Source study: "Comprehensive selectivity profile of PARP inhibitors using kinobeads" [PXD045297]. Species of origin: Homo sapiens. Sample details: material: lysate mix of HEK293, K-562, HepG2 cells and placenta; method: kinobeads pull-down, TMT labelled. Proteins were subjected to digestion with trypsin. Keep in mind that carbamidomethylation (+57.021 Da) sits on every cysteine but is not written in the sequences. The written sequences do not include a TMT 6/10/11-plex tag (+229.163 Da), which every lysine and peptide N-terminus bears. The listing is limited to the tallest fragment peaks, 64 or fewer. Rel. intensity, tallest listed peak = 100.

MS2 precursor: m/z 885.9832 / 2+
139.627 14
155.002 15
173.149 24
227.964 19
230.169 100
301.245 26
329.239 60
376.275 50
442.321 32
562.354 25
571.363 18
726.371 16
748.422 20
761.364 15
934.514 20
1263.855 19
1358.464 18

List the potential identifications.
#1 VLEEHGEWWK 0.99

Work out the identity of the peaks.
y1 (376.28), y2 (562.35), b1 (329.24), b2 (442.32), b3 (571.36), a1 (301.25), intact tag (230.17)

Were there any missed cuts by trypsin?
Missed sites: 0.

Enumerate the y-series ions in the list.
y1 and y2.

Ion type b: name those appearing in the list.
b1, b2 and b3.

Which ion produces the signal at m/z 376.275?
For m/z 376.275, the assignment is y1: the last residue (K), charge 1+.